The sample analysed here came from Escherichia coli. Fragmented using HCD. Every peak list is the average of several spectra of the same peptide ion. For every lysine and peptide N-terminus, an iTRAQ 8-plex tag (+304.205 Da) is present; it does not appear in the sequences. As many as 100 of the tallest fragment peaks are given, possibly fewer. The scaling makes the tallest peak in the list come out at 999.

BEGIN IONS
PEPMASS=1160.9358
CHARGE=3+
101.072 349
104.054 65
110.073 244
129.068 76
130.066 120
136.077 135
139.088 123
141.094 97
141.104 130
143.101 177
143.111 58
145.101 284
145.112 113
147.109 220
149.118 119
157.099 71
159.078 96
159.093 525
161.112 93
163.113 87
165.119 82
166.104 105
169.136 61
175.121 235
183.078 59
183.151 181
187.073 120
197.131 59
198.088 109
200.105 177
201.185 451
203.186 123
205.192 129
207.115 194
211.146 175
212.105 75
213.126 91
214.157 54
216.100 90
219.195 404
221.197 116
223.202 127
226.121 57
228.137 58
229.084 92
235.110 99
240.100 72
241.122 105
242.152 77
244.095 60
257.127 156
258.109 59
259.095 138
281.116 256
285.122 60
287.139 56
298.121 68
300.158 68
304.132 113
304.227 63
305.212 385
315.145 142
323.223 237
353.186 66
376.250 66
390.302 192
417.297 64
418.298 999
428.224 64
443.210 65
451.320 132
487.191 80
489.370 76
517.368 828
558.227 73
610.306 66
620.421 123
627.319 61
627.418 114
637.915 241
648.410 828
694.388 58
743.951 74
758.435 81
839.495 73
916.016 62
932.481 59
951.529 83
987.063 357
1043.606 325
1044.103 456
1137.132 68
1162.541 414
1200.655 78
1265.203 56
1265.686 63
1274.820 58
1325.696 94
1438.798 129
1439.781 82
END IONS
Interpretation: IVMPPKPDENTAALWQQLADAQSSFD [good]
Calculated monoisotopic mass: 3479.7856 Da | Protein's organism: Escherichia coli
Ion assignments: 281.116 (y2); 418.298 (b1); 517.368 (b2); 648.410 (b3); 1274.820 (b6); 637.915 (b6++); 743.951 (b8++); 916.016 (b11++); 951.529 (b12++); 987.063 (b13++); 1043.606 (b14++); 1200.655 (b16++); 390.302 (a1); 489.370 (a2); 620.421 (a3); 258.109 (internal ADA); 287.139 (internal NTA); 300.158 (internal LAD); 428.224 (internal QLAD); 443.210 (internal WQQ); 627.418 (internal PPK); 839.495 (internal PPKPD); 101.072 (imm. Q); 104.054 (imm. M); 159.093 (imm. W); 305.212 (whole tag); 1044.103 (b14++ 13C)